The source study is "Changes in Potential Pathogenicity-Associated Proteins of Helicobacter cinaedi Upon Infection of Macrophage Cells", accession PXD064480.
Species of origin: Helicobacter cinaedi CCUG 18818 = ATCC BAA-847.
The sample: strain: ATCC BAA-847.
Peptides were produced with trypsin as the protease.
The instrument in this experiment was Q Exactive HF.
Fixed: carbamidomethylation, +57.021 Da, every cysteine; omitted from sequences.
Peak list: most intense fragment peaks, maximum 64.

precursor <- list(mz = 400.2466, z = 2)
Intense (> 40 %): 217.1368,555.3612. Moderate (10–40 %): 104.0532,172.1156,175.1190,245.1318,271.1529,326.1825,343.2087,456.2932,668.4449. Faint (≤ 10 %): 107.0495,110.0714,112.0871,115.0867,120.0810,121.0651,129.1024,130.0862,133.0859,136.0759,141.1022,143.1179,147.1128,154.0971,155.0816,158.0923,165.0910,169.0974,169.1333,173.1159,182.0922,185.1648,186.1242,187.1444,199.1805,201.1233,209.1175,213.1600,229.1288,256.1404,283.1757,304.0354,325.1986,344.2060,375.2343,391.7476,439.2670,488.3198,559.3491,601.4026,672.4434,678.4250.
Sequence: MIVIPAR (very high)
Modifications: none | Mass error: +0.1 ppm | Cleavages seen: 5 of 6 | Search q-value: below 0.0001 | Protein: 3-deoxy-D-manno-octulosonate cytidylyltransferase (kdsB, A0AAI8QH08) | Position in protein: 1-7 | Neutral mass: 798.479 Da | Order taken from the database: P5-A6
Labelled peaks: 104.0532 imm(M), 112.0871 imm(R-NH3), 141.1022 int. PA-CO, 158.0923 y1-NH3, 169.0974 int. PA, 175.1190 y1, 185.1648 int. IV-CO, 213.1600 int. IV, 217.1368 a2, 229.1288 y2-NH3, 245.1318 b2, 325.1986 y3-H2O, 326.1825 y3-NH3, 343.2087 y3, 456.2932 y4, 555.3612 y5, 668.4449 y6